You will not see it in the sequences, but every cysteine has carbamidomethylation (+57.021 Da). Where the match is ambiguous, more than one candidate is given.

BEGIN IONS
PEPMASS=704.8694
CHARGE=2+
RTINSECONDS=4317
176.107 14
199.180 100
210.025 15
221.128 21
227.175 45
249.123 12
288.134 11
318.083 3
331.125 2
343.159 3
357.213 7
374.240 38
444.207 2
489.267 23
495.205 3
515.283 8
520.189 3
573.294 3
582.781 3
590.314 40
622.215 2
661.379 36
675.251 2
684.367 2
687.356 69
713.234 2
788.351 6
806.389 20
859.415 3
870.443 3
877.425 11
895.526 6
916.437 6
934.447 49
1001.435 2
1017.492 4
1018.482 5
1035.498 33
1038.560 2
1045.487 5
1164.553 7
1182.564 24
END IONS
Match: LIFTGATDTN[Deamidated]NLK
Estimated confidence: 90%
Close rivals: LIFTGATDTNN[Deamidated]LK, 10%
Mods: deamidation on N10; Formula: C62H101N15O22; Calculated monoisotopic mass: 1407.7246 Da; Error: -0.2 ppm
Peak labels for the first candidate:
199.180  a2
221.128  int. FT-CO
227.175  b2
249.123  int. FT
331.125  int. TN[Deamidated]N
343.159  int. N[Deamidated]NL
357.213  y3-NH3
374.240  b3
444.207  int. TN[Deamidated]NL
489.267  y4
582.781  y11-H2O++
590.314  y5
806.389  y7
859.415  y8-H2O
877.425  y8
916.437  y9-H2O
934.447  y9
1017.492  b10-H2O
1035.498  b10
1164.553  y11-H2O
1182.564  y11

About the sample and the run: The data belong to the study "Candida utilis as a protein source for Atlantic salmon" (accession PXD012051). Sample source (organism): Salmo salar. The sample: material: blood plasma. Digest: trypsin. The mass spectrometer used for acquisition was Q Exactive.